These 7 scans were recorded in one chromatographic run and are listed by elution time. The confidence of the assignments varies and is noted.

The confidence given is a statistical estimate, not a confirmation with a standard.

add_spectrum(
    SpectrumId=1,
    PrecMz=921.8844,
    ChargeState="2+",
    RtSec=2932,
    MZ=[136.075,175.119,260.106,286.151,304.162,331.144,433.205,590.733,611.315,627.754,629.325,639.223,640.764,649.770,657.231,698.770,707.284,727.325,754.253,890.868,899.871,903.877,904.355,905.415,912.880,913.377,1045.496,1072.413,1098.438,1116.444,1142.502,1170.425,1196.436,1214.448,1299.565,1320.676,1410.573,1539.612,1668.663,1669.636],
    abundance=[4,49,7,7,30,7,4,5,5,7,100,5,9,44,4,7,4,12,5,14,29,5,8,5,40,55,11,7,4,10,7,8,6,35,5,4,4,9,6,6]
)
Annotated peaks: y1 +R (175.119), y2 +E (304.162), y3 +E (433.205), y5 +PV (629.325), y9 (1045.496), y12^2 +D(+37.95)TN (707.284), b2 +MQ (260.106), b3 +A (331.144), b11 (1214.448), b13 +PV (1410.573), b14 +E (1539.612), b15 +E (1668.663), y2-18 (286.151), y5-18 (611.315), y6-17 (727.325), y10-17 (1142.502), y12-17^2 (698.770), b11-18 (1196.436), parent-18^2 (912.880), parent-17^2 (913.377)
First choice: MQAVDTNPGFDPVEER with a calcium ion in place of two protons (+37.947 Da); the site is not settled
Conf.: fairly confident, 90%

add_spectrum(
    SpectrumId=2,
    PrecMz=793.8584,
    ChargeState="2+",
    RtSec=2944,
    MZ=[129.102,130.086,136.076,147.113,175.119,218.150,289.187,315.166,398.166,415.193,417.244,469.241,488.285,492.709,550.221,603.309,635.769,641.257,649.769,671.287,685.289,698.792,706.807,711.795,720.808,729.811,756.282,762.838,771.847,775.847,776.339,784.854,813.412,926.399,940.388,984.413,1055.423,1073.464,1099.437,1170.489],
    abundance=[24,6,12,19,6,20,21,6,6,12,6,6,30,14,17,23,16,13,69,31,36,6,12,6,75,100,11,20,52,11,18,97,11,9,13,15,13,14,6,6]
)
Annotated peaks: y1 +K (147.113), y2 +A (218.150), y3 +A (289.187), y4 +Q (417.244), y5 +A (488.285), y6 +D (603.309), y7 +D(+37.95) (756.282), y10 +FGL (1073.464), b5 (415.193), b10 (984.413), b11 +D (1099.437), y1-18 (129.102), y1-17 (130.086), b5-17 (398.166), parent-18^2 (784.854)
First choice: GATNAVFGLDDAQAAK + a calcium ion in place of two protons (+37.947 Da) (site open)
Conf.: fairly confident, 90%

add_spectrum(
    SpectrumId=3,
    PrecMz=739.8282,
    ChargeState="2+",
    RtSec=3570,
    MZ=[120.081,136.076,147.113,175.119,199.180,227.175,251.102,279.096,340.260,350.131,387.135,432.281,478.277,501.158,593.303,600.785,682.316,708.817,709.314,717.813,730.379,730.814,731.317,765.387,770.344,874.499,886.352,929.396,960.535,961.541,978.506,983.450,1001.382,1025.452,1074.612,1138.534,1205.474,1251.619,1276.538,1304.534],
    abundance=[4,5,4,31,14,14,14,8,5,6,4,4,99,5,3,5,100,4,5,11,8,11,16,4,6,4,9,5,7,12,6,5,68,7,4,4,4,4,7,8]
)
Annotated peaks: y1 +R (175.119), y4 +FGV (478.277), y5 +D (593.303), y7 +TA (765.387), y9 +NV (978.506), y11^2 +AE(+21.98) (600.785), y12^2 +Y (682.316), b2 +DY (279.096), b3 +A (350.131), b4 +E(+21.98) (501.158), b8 (886.352), b9 +D (1001.382), b11 +FG (1205.474), b12 +V (1304.534), a2 (251.102), a12 (1276.538), parent-17^2 (731.317), immonium F (120.081), immonium Y (136.076)
First choice: DYAENVTADFGVR, carrying a sodium ion in place of a proton (+21.982 Da) at an undetermined site
Conf.: fairly confident, 90%

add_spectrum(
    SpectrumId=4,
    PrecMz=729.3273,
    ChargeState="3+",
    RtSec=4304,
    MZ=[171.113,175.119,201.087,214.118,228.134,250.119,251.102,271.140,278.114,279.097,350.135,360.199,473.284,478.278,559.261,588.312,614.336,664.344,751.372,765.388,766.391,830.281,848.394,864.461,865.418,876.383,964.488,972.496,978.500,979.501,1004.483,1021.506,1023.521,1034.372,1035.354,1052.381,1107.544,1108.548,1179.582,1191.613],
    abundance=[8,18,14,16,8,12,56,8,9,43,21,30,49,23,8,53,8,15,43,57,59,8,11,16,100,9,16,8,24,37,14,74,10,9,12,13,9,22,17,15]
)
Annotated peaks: y1 +R (175.119), y4 +GGA (360.199), y5 +L (473.284), y6 +D (588.312), y7 +Y (751.372), y8 +N (865.418), y9 +V (964.488), y10 +G (1021.506), y12 +GI (1191.613), b10 (1052.381), y8-17 (848.394), y10-17 (1004.483), b8-18 (830.281), b10-18 (1034.372), b10-17 (1035.354), GI internal (171.113), VN internal (214.118), GIG internal (228.134), NY-28 internal (250.119), YD-28 internal (251.102), GVN internal (271.140), NY internal (278.114), YD internal (279.097)
First choice: DSNETDN(+0.98)AFGIGVNYDLGGAR
Conf.: tentative, 55%
Other possibilities: DSN(+0.98)ETDNAFGIGVNYDLGGAR (doubtful, 35%)
The doubt is over which residue is modified.

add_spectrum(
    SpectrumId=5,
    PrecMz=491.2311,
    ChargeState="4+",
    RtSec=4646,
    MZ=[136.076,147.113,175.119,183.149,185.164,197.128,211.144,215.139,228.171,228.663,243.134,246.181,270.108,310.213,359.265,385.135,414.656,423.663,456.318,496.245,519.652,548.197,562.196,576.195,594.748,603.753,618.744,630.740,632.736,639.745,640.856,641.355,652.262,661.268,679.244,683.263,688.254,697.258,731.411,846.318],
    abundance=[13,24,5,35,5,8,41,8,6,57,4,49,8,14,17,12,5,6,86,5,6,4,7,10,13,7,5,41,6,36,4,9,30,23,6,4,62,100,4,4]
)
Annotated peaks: y1 +K (147.113), y2 +V (246.181), y3 +I (359.265), y4 +P (456.318), y4^2 (228.663), b2 +EL (243.134), b7 (846.318), y2-18 (228.171), a2 (215.139), PGD internal (270.108), PIV internal (310.213), PGDD internal (385.135), immonium Y (136.076)
First choice: ELLSSYDYPGDDIPIVK with a calcium ion in place of two protons (+37.947 Da) (unlocalised)
Conf.: tentative, 40%

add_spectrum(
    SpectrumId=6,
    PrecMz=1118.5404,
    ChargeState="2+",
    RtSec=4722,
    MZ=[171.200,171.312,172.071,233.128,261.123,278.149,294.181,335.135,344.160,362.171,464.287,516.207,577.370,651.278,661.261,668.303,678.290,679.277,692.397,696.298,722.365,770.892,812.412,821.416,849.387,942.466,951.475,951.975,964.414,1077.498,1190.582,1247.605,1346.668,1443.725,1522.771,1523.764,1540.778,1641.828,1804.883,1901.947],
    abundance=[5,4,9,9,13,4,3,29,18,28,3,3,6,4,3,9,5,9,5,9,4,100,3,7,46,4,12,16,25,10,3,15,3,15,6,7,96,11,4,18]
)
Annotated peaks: y6 (679.277), y8 +GL (849.387), y9 +N[+0.9840] (964.414), y10 +I (1077.498), y11 +L (1190.582), y12 +G (1247.605), y13 +V (1346.668), y14 +P (1443.725), y14^2 (722.365), y15 +P (1540.778), y15^2 (770.892), y16 +T (1641.828), y16^2 (821.416), y17 +Y (1804.883), y18 +P (1901.947), y18^2 (951.475), b2 +NG (172.071), b3 +Y (335.135), b6 +PYT (696.298), y15-18 (1522.771), y16-18^2 (812.412), y18-18^2 (942.466), b6-18 (678.290), a6 (668.303), YP-28 internal (233.128), YP internal (261.123), PPV internal (294.181), PYT-18 internal (344.160), PYT internal (362.171), PPVGL internal (464.287), PPVGLI internal (577.370), y18^2 M+1 (951.975), y15-18 M+1 (1523.764)
First choice: NGYPYTPPVGLIN[+0.9840]GLNASCER
Conf.: fairly confident, 90%

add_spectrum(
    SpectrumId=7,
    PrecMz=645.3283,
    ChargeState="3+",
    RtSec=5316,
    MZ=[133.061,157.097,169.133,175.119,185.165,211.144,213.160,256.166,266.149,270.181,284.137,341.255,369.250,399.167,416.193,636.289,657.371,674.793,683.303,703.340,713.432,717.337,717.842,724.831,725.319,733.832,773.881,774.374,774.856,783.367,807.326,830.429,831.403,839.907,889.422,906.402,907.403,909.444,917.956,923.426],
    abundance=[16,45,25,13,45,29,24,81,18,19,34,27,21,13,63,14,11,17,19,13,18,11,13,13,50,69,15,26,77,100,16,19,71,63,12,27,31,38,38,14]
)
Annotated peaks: y1 +N (133.061), y3 +PW (416.193), y5 +KL (657.371), y7 +LD(+37.95) (923.426), y12^2 (683.303), y13^2 +T (733.832), y14^2 +V (783.367), y15^2 +I (839.907), y17^2 +GV (917.956), b2 +VG (157.097), b3 +V (256.166), b4 +I (369.250), y3-17 (399.167), y7-17 (906.402), y12-17^2 (674.793), y13-18^2 (724.831), y13-17^2 (725.319), y14-17^2 (774.856), y15-17^2 (831.403), y17-17^2 (909.444), a4 (341.255), VI-28 internal (185.165), LP internal (211.144), VI internal (213.160), GVI internal (270.181), PW internal (284.137), y7-17 M+1 (907.403)
First choice: VGVIVTGGNVDLDKLPWN plus a calcium ion in place of two protons (+37.947 Da), site not determined
Conf.: fairly confident, 90%

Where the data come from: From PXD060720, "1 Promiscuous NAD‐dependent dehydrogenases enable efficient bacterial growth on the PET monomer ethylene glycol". This one is from Paracoccus denitrificans SD1. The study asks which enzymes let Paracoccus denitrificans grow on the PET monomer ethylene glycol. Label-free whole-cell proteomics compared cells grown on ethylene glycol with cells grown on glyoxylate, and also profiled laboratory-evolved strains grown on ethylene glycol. Conditions of this sample: material: cells. Enzyme used for proteolysis: trypsin. MS2 spectra: HCD, acquired on Orbitrap Exploris 480.